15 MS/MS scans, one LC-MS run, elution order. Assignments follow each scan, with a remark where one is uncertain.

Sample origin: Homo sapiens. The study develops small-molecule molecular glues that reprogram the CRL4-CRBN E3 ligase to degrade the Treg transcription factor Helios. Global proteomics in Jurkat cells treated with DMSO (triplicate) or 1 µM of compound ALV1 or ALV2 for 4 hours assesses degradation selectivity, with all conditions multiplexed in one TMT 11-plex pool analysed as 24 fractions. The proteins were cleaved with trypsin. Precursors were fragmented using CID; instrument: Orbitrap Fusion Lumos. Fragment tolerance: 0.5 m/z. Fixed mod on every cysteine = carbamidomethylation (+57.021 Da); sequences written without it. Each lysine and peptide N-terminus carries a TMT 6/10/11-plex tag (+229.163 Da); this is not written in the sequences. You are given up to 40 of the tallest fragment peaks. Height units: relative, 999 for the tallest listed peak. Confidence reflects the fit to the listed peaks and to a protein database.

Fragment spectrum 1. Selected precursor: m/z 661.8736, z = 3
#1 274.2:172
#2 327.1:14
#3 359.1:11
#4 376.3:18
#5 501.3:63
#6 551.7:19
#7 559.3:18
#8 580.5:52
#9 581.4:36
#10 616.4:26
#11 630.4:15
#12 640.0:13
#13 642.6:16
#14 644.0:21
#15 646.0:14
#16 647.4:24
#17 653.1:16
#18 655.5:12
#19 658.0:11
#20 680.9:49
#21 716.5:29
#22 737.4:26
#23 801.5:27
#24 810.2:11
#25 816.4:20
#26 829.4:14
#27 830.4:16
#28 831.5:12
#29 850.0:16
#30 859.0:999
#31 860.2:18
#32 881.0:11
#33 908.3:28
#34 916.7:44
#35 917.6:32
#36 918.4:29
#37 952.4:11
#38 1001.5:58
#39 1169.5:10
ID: no confident match

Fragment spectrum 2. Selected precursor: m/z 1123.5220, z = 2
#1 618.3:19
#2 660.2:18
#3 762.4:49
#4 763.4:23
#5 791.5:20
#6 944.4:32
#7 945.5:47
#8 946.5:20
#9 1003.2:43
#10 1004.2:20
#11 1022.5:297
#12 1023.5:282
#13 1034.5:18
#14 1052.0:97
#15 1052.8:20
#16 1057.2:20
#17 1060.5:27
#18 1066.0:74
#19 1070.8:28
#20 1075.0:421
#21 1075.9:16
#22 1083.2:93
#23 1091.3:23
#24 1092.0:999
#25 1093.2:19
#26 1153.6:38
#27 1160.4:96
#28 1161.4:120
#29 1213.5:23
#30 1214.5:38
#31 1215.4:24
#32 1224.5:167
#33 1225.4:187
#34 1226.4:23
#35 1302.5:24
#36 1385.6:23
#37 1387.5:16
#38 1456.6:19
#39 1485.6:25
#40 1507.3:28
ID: MGGGGAMNM[+15.9949]GDPYGSGGQK [75%]; or MGGGGAM[+15.9949]NMGDPYGSGGQK [10%]
The fragments leave the site open.
Organism: Homo sapiens
Assignments (best match): 618.3 is y4; 762.4 is y6; 791.5 is b7; 1022.5 is y8; 1091.3 is b10-H2O; 1224.5 is b11

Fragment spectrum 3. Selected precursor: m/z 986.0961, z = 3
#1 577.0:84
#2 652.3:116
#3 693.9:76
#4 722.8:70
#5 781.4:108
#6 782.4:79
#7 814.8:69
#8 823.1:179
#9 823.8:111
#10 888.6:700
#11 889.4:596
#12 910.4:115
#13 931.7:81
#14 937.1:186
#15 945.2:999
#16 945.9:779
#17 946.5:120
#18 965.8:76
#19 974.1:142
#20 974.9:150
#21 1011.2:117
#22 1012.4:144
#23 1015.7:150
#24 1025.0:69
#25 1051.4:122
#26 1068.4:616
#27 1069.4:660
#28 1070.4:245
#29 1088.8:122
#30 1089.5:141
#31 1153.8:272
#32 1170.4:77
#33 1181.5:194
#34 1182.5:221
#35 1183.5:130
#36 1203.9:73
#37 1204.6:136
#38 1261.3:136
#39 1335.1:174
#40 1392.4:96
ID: HDNEDTASASEGSNMIGTEETNFDR [99%]
Formula: C115[13C]4H183N34[15N]O51S
Theoretical neutral mass: 2955.2627 Da
Cleavages seen: 12 of 24
Organism: Homo sapiens
Residues whose order the peaks leave open: H1-A7, S8-A9, S10-E11, S13-N14, N22-R25
Assignments: 652.3 is y5; 693.9 is b11^2+; 722.8 is b12^2+; 781.4 is y6; 823.1 is b14^2+; 888.6 is b15^2+; 910.4 is y7; 945.2 is b16^2+; 1011.2 is y8; 1012.4 is b7; 1051.4 is y9-NH3; 1068.4 is y9; 1088.8 is b19^2+; 1170.4 is b9; 1181.5 is y10; 1203.9 is b21^2+

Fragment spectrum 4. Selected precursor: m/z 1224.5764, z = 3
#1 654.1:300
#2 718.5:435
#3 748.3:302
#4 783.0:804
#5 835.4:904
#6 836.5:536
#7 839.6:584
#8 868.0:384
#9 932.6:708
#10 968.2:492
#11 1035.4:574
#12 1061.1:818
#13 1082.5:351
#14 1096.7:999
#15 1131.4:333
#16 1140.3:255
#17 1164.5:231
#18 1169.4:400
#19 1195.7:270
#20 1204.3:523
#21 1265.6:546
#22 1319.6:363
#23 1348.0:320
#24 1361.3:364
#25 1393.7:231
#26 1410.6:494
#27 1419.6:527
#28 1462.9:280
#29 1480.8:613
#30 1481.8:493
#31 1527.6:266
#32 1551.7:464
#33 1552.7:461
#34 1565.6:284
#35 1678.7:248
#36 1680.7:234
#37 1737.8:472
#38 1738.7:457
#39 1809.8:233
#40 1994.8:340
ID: ETTYTEQSHEELGEAGEASQTETVSEENK [98%]
Formula: C146[13C]8H241N37[15N]2O64
Theoretical neutral mass: 3670.7012 Da
Cleavages seen: 19 of 28
Organism: Homo sapiens
Residues whose order the peaks leave open: E1-Q7, T23-V24, E27-K29
Assignments: 654.1 is b9^2+; 718.5 is b10^2+; 748.3 is y4; 783.0 is b11^2+; 835.4 is y5; 836.5 is y5 isotope; 839.6 is b12^2+; 868.0 is b13^2+; 932.6 is b14^2+; 968.2 is b15^2+; 1035.4 is y7; 1061.1 is b17^2+; 1082.5 is b7; 1096.7 is b18^2+; 1140.3 is b19^2+; 1164.5 is y8; 1169.4 is b8; 1195.7 is b20-NH3^2+; 1204.3 is b20^2+; 1265.6 is y9; 1393.7 is y10; 1419.6 is b24^2+; 1462.9 is b25^2+; 1480.8 is y11; 1481.8 is y11 isotope; 1527.6 is b26^2+; 1551.7 is y12; 1552.7 is y12 isotope; 1680.7 is y13; 1737.8 is y14; 1738.7 is y14 isotope; 1994.8 is y17

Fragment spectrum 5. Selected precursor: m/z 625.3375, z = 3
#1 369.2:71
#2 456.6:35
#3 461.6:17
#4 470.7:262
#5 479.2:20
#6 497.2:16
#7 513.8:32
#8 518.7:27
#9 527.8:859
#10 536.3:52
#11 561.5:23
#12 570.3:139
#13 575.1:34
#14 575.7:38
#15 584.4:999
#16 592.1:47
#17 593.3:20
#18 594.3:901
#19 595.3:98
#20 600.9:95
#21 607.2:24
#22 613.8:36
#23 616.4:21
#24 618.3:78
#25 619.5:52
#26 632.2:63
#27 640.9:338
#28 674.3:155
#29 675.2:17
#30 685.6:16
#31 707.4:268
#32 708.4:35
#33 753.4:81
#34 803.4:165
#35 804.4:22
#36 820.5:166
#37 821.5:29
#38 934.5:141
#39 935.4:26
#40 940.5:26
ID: EVSEEHNLLPQPPR [99%]
Formula: C79[13C]4H133N22[15N]O26
Theoretical neutral mass: 1872.9897 Da
Cleavages seen: 8 of 13
Organism: Homo sapiens
Residues whose order the peaks leave open: E1-E4, P12-R14
Assignments: 369.2 is y3; 470.7 is b6^2+; 497.2 is y4; 527.8 is b7^2+; 536.3 is y9^2+; 584.4 is b8^2+; 594.3 is y5; 595.3 is y5 isotope; 600.9 is y10^2+; 640.9 is b9^2+; 674.3 is b4; 675.2 is b4 isotope; 707.4 is y6; 708.4 is y6 isotope; 753.4 is b11^2+; 803.4 is b5; 804.4 is b5 isotope; 820.5 is y7; 821.5 is y7 isotope; 934.5 is y8; 935.4 is y8 isotope; 940.5 is b6

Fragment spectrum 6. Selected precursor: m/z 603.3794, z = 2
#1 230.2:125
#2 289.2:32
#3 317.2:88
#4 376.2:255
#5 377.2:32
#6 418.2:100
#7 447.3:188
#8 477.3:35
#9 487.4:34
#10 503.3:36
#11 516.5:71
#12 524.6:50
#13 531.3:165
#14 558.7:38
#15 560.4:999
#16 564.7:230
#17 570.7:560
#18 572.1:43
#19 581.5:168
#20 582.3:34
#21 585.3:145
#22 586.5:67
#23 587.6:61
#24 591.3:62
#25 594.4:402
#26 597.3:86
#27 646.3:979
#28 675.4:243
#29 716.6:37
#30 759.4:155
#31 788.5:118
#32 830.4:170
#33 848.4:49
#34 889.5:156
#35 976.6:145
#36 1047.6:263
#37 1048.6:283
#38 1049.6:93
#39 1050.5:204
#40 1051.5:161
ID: STIDLAK [99%]
Formula: C48[13C]8H98N10[15N]2O16
Theoretical neutral mass: 1204.7433 Da
Cleavages seen: 6 of 6
Organism: Homo sapiens
Residues whose order the peaks leave open: none
Assignments: 289.2 is a1; 317.2 is b1; 376.2 is y1; 377.2 is y1 isotope; 418.2 is b2; 447.3 is y2; 503.3 is a3; 531.3 is b3; 560.4 is y3; 594.4 is precursor-H2O^2+; 646.3 is b4; 675.4 is y4; 759.4 is b5; 788.5 is y5; 830.4 is b6; 889.5 is y6

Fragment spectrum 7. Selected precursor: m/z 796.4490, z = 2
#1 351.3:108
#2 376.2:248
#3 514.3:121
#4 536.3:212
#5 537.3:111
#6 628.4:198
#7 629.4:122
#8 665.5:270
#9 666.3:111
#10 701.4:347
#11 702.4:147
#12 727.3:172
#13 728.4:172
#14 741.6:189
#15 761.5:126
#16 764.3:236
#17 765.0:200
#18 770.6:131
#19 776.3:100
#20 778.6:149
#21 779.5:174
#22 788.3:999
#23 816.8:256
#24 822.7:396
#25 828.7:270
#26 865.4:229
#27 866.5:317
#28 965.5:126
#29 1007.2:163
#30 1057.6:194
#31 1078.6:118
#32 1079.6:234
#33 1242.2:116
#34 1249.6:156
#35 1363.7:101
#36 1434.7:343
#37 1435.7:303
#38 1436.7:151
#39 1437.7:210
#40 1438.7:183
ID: NGLNVSIECK [99%]
Formula: C62[13C]8H120N16[15N]2O21S
Theoretical neutral mass: 1590.8805 Da
Cleavages seen: 6 of 9
Organism: Homo sapiens
Residues whose order the peaks leave open: N1-L3, S6-I7
Assignments: 376.2 is y1; 514.3 is b3; 536.3 is y2; 628.4 is b4; 665.5 is y3; 666.3 is y3 isotope; 727.3 is b5; 788.3 is precursor-NH3^2+; 865.4 is y5; 1078.6 is y7

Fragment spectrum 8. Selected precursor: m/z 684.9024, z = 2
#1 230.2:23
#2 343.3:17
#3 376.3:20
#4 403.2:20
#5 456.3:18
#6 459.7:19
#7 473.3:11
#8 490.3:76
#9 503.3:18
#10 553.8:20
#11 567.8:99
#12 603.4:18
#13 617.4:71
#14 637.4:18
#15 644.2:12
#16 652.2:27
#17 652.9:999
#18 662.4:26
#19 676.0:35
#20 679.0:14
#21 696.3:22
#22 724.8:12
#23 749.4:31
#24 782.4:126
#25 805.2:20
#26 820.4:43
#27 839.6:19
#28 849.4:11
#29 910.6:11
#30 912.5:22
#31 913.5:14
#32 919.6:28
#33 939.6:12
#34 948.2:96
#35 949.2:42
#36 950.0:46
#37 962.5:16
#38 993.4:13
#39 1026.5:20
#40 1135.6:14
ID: ILM[+15.9949]EFNK [90%]
Formula: C57[13C]8H107N11[15N]2O16S
Theoretical neutral mass: 1367.7889 Da
Cleavages seen: 2 of 6
Organism: Homo sapiens
Residues whose order the peaks leave open: I1-F5
Assignments: 376.3 is y1; 490.3 is y2; 676.0 is precursor-H2O^2+; 749.4 is y4-NH3

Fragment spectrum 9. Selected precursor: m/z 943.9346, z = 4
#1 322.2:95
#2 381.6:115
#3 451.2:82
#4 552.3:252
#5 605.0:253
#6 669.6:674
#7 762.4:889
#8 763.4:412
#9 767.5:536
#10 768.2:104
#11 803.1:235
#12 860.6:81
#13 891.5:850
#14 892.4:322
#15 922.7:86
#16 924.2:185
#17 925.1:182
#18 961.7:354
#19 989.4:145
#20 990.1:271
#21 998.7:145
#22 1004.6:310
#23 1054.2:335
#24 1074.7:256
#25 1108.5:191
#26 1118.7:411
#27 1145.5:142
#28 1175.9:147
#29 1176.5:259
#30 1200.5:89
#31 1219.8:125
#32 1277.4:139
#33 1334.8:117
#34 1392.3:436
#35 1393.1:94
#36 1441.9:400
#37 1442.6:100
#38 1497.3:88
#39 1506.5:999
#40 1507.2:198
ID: FEEESKEPVADEEEEDSDDDVEPITEFR [99%]
Formula: C155[13C]8H244N34[15N]2O66
Theoretical neutral mass: 3771.7052 Da
Cleavages seen: 18 of 27
Organism: Homo sapiens
Residues whose order the peaks leave open: F1-K6, P8-V9, P23-I24, F27-R28
Assignments: 322.2 is y2; 381.6 is y6^2+; 451.2 is y3; 552.3 is y4; 605.0 is b6^2+; 669.6 is b7^2+; 762.4 is y6; 763.4 is y6 isotope; 767.5 is b9^2+; 803.1 is b10^2+; 860.6 is b11^2+; 891.5 is y7; 892.4 is y7 isotope; 989.4 is b13^2+; 1054.2 is b14^2+; 1118.7 is b15^2+; 1176.5 is b16^2+; 1219.8 is b17^2+; 1277.4 is b18^2+; 1334.8 is b19^2+; 1392.3 is b20^2+; 1441.9 is b21^2+; 1497.3 is b22-H2O^2+; 1506.5 is b22^2+

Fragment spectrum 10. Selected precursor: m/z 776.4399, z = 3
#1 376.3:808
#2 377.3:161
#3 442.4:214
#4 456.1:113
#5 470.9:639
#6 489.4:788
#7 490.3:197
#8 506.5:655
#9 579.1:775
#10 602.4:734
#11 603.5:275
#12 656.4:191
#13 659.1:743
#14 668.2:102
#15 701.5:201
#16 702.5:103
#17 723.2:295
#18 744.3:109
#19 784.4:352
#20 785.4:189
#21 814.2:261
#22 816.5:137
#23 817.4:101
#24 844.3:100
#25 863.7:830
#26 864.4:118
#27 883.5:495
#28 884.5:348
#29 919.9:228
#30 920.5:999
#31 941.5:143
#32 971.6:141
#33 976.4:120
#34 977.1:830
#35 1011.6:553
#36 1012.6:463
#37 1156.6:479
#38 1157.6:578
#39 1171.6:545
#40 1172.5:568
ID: IEALQVGACPDQDVLLK [99%]
Formula: C97[13C]8H177N23[15N]2O31S
Theoretical neutral mass: 2326.2972 Da
Cleavages seen: 10 of 16
Organism: Homo sapiens
Residues whose order the peaks leave open: I1-L4, G7-A8, P10-Q12
Assignments: 376.3 is y1; 377.3 is y1 isotope; 442.4 is b6^2+; 489.4 is y2; 490.3 is y2 isotope; 506.5 is b8^2+; 579.1 is y8^2+; 602.4 is y3; 603.5 is y3 isotope; 656.4 is b4; 659.1 is y9^2+; 701.5 is y4; 702.5 is y4 isotope; 723.2 is y11^2+; 784.4 is b5; 785.4 is b5 isotope; 814.2 is b13^2+; 816.5 is y5; 863.7 is b14^2+; 883.5 is b6; 884.5 is b6 isotope; 976.4 is b16^2+; 1011.6 is b8; 1156.6 is y8; 1171.6 is b9

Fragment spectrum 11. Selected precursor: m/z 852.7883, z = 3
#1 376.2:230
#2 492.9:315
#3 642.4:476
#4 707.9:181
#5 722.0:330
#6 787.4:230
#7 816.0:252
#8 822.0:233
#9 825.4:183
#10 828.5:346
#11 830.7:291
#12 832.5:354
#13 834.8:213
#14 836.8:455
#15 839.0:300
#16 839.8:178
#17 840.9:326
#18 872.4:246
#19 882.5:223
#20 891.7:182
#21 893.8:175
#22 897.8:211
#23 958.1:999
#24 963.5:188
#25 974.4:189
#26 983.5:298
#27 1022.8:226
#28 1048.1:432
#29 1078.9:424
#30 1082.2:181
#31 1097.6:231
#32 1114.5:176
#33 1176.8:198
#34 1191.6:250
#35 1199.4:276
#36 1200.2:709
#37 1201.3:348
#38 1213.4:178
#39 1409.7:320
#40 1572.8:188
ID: GIIEGERYPVVMSTYLGVMGR [99%]
Formula: C111[13C]4H187N28[15N]O32S2
Theoretical neutral mass: 2555.3443 Da
Cleavages seen: 12 of 20
Organism: Homo sapiens
Residues whose order the peaks leave open: G1-I2, G5-E6, P9-V10, S13-G17, M19-G20
Assignments: 492.9 is b7^2+; 642.4 is b4; 722.0 is b11^2+; 822.0 is b13-H2O^2+; 828.5 is b6; 958.1 is y17^2+; 983.5 is y9; 1022.8 is y18^2+; 1048.1 is b17^2+; 1078.9 is y19^2+; 1097.6 is b18^2+; 1114.5 is y10; 1191.6 is b20^2+; 1213.4 is y11; 1409.7 is y13; 1572.8 is y14

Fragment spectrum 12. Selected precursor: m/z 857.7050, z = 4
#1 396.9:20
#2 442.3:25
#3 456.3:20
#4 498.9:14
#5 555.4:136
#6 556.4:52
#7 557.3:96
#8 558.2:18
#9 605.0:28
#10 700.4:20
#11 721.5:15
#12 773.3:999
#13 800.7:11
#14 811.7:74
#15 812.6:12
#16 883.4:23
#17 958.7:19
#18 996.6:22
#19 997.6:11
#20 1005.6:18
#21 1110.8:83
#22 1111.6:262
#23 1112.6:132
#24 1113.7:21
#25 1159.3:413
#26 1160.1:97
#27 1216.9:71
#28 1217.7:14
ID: LLVPCALDPPNPNCYVCASKPEVTVR [90%]
Formula: C145[13C]8H249N37[15N]2O43S3
Theoretical neutral mass: 3426.7868 Da
Cleavages seen: 6 of 25
Organism: Homo sapiens
Residues whose order the peaks leave open: L1-V3, P4-A6, P10-K20, P21-R26
Assignments: 442.3 is b6^2+; 555.4 is b3; 556.4 is b3 isotope; 605.0 is b9^2+; 700.4 is y6; 773.3 is y18^3+; 811.7 is y19^3+; 883.4 is b6; 996.6 is b7; 997.6 is b7 isotope; 1110.8 is y17^2+; 1111.6 is b8; 1112.6 is b8 isotope; 1159.3 is y18^2+; 1216.9 is y19^2+

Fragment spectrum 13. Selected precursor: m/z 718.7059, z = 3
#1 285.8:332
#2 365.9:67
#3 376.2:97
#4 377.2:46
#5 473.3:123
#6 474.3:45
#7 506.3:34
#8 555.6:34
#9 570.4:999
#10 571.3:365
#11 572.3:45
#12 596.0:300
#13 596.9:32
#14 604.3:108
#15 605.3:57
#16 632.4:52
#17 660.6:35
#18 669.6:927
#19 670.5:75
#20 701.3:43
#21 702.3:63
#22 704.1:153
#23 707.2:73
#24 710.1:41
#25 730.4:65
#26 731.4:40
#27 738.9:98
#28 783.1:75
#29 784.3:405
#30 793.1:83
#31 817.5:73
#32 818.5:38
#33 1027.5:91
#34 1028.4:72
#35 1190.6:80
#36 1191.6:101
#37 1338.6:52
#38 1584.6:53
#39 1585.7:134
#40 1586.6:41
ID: IYSTAFDYFSCPPK [99%]
Formula: C96[13C]8H150N18[15N]2O27S
Theoretical neutral mass: 2153.0909 Da
Cleavages seen: 8 of 13
Residues whose order the peaks leave open: I1-Y2, S3-D7
Assignments: 285.8 is y3^2+; 365.9 is y4^2+; 376.2 is y1; 473.3 is y2; 474.3 is y2 isotope; 506.3 is b2; 570.4 is y3; 571.3 is y3 isotope; 596.0 is b8^2+; 669.6 is b9^2+; 704.1 is b10-H2O^2+; 730.4 is y4; 731.4 is y4 isotope; 784.3 is b11-H2O^2+; 793.1 is b11^2+; 817.5 is y5; 818.5 is y5 isotope; 1027.5 is b7; 1028.4 is b7 isotope; 1190.6 is b8; 1584.6 is b11

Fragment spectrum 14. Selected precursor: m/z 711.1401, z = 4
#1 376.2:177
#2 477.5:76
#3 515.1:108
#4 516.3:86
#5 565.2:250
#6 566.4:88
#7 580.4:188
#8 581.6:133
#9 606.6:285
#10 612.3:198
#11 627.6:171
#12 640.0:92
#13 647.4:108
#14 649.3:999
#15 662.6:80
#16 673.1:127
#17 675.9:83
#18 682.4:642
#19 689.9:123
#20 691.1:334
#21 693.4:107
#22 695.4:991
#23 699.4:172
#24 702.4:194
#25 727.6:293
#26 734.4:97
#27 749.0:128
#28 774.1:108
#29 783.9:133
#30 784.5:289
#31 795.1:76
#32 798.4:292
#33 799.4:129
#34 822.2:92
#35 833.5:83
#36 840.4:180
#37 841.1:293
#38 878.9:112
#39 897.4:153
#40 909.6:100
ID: REEIPVSNVAELLHQVSMGM[+15.9949]K [80%]; or REEIPVSNVAELLHQVSM[+15.9949]GMK [15%]
The fragments leave the site open.
Organism: Homo sapiens
Assignments (best match): 376.2 is y1; 477.5 is b6^2+; 580.4 is y3; 627.6 is b9^2+; 649.3 is b15^3+; 682.4 is b16^3+; 693.4 is y4-H2O; 783.9 is b12^2+; 795.1 is y12^2+; 798.4 is y5; 799.4 is y5 isotope; 840.4 is b13^2+; 897.4 is y6

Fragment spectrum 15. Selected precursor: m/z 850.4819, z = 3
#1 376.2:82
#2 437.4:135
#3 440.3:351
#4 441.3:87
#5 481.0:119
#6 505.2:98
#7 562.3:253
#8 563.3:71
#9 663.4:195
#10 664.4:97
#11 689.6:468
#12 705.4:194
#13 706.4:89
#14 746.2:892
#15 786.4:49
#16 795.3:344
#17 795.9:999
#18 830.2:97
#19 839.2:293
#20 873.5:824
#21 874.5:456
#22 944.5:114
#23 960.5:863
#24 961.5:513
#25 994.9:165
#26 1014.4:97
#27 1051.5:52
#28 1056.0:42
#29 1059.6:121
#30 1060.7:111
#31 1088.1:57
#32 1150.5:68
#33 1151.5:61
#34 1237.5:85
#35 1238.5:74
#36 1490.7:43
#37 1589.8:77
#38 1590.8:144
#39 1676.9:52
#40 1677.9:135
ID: unassigned